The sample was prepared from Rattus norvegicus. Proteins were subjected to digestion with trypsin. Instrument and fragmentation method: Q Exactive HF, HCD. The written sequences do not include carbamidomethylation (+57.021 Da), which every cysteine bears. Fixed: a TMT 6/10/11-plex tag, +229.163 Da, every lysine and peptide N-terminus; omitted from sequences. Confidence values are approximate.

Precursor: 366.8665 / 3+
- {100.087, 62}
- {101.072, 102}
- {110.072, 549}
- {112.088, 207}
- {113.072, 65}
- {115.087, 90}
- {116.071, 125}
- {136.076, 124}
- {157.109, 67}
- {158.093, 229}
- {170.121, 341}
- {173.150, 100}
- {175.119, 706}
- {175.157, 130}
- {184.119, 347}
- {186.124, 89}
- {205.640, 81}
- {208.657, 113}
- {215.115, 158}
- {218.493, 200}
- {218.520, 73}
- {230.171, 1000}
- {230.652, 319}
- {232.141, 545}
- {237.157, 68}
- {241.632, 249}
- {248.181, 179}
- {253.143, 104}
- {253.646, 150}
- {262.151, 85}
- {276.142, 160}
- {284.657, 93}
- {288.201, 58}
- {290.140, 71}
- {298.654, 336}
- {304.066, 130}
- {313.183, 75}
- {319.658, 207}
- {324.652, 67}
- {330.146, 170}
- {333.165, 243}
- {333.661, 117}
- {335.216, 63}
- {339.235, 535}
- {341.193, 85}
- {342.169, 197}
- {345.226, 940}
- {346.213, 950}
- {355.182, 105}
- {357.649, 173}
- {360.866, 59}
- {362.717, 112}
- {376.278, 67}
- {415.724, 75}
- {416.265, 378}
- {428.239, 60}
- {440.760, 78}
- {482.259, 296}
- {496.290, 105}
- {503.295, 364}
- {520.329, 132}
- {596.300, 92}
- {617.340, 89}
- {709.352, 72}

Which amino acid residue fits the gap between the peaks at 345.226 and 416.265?
The step is 71.039; alanine (A) has residue mass 71.037 and matches it.

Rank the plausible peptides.
- HDNSAIGR, 99%

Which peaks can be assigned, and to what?
175.119 is y1; 232.141 is y2; 345.226 is y3; 416.265 is y4; 503.295 is y5; 617.340 is y6; 184.119 is b1^2+; 482.259 is b2; 241.632 is b2^2+; 596.300 is b3; 298.654 is b3^2+; 342.169 is b4^2+; 157.109 is y1-18; 158.093 is y1-17; 215.115 is y2-17; 290.140 is b3-17^2+; 333.165 is b4-18^2+; 333.661 is b4-17^2+; 339.235 is a1; 360.866 is parent-18^3+; 110.072 is H immonium; 112.088 is R-17 immonium; 230.171 is intact tag

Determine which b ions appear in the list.
b1, b2, b3 and b4.

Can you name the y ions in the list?
y1, y2, y3, y4, y5 and y6.